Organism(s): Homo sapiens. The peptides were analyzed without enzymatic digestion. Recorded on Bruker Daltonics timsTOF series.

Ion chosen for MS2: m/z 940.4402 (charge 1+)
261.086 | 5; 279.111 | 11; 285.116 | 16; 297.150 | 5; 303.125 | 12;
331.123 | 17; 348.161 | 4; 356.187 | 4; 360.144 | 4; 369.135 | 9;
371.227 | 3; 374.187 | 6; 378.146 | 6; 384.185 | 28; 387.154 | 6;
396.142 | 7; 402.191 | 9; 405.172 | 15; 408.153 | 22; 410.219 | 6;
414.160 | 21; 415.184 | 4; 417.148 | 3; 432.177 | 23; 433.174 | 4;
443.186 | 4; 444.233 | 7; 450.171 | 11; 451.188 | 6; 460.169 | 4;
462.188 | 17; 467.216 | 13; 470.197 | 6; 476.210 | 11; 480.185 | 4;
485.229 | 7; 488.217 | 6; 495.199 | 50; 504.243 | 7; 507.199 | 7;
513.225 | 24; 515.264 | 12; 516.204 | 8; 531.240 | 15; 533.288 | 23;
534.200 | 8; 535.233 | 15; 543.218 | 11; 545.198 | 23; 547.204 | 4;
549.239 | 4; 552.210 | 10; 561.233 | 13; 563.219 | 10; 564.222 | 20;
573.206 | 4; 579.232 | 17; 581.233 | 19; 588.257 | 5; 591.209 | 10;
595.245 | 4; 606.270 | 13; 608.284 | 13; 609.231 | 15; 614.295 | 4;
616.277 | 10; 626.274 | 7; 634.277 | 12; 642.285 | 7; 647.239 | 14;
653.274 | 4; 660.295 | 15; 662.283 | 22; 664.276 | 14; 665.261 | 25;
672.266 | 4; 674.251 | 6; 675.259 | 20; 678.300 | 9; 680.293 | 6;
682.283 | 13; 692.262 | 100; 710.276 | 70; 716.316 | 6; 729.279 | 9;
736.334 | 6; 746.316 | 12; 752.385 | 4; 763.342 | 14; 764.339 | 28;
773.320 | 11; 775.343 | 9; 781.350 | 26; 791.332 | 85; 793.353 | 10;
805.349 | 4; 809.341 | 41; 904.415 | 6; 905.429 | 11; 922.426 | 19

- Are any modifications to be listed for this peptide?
  No, none.

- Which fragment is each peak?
  533.288: y(6), 793.353: y(8) +ME, 279.111: b(2) +FM, 408.153: b(3) +E, 495.199: b(4) +S, 552.210: b(5) +G, 609.231: b(6) +G, 710.276: b(7) +T, 809.341: b(8) +V, 371.227: y(4)-H2O, 515.264: y(6)-H2O, 775.343: y(8)-H2O, 534.200: b(5)-H2O, 591.209: b(6)-H2O, 692.262: b(7)-H2O, 791.332: b(8)-H2O, 581.233: a(6), 682.283: a(7), 781.350: a(8), 922.426: precursor-H2O, 303.125: int. SGGT, 331.123: int. ESGG

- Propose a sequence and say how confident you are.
  FMESGGTVL
Chance of being right: 0.99
Also possible: none found